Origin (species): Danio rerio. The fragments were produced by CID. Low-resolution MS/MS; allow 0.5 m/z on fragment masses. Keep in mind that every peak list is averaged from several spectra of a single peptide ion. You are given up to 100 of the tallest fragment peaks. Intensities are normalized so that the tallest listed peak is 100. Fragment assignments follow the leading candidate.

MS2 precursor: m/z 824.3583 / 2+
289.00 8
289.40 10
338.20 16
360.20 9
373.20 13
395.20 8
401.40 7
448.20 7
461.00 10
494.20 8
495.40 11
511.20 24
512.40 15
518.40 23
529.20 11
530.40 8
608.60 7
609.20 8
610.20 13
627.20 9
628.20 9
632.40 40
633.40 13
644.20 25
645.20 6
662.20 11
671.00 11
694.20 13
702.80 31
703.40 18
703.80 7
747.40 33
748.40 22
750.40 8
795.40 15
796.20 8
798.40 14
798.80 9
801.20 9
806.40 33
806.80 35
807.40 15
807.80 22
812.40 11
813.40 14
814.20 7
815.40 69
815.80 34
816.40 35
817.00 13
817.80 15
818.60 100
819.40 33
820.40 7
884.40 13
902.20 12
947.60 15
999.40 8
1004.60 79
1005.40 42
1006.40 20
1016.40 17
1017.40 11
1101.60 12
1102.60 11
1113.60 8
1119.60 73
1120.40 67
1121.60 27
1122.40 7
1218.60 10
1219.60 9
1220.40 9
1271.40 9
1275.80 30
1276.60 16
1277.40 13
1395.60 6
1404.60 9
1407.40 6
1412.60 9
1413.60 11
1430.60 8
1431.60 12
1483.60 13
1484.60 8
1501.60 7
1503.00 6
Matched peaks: 289.40 -> y3, 360.20 -> y4, 518.40 -> y6, 632.40 -> y7, 747.40 -> y8, 818.60 -> y9, 947.60 -> y10, 1004.60 -> y11, 1119.60 -> y12, 1218.60 -> y13, 610.20 -> y13^2, 1275.80 -> y14, 1404.60 -> y15, 702.80 -> y15^2, 373.20 -> b3, 529.20 -> b5, 644.20 -> b6, 1016.40 -> b10, 1430.60 -> b15, 1501.60 -> b16, 1101.60 -> y12-H2O, 511.20 -> b5-H2O, 627.20 -> b6-NH3, 812.40 -> b8-H2O, 813.40 -> b8-NH3, 884.40 -> b9-NH3, 999.40 -> b10-NH3, 1412.60 -> b15-H2O, 1413.60 -> b15-NH3, 1483.60 -> b16-H2O, 815.40 -> parent-H2O^2, 633.40 -> y7 iso1, 645.20 -> b6 iso1, 819.40 -> y9 iso1, 1005.40 -> y11 iso1, 1017.40 -> b10 iso1, 1219.60 -> y13 iso1
Proposed sequence: NEEGVDGEADNGTAAAK (secure)
PTMs: none
Chemical formula: C64H102N20O31
Monoisotopic mass: 1646.7020 Da
Matched intensity: 54%
Bond coverage: 14 of 16
From protein: DNA repair nuclease APEX1 (apex1, A0MTA1)
Residues: 8-24
Species: Danio rerio